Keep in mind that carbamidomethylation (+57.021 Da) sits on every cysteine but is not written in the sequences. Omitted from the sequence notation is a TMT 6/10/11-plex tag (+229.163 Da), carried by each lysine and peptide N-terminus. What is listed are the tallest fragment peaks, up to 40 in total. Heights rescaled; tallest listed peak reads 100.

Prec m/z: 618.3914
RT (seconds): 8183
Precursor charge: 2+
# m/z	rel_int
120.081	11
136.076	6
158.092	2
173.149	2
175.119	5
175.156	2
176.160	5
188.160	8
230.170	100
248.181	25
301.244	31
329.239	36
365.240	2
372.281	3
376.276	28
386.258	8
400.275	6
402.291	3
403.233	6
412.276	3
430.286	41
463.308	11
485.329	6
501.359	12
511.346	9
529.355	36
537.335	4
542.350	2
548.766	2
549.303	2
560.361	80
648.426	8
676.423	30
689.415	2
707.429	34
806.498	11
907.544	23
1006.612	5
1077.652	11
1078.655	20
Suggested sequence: VTVFPSK [confident, 99%]
Calculated mass: 1234.7691 Da
Precursor error: -0.7 ppm
Matched intensity: 79%
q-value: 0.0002
Source protein: Integrin alpha-6 (ITGA6, P23229)
Species: Homo sapiens
Precursor neutral mass: 1234.768 Da
Identified fragments:
120.08 → Imm-F
230.17 → whole tag
301.24 → a1
329.24 → b1
376.28 → y1
402.29 → a2
412.28 → b2-H2O
430.29 → b2
463.31 → y2
501.36 → a3
511.35 → b3-H2O
529.36 → b3
542.35 → y3-H2O
560.36 → y3
648.43 → a4
676.42 → b4
689.42 → y4-H2O
707.43 → y4
806.50 → y5
907.54 → y6

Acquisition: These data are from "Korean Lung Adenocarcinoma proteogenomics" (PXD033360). This one is from Homo sapiens. Recorded for this sample: material: lung tissue; clinical group: never-smoker lung adenocarcinoma without EGFR or ALK alteration; extract: tryptic peptides, high-pH reversed-phase fraction, global proteome; fraction: 1. The proteins had been digested by trypsin. The mass spectrometer used was Q Exactive, with HCD as the fragmentation method.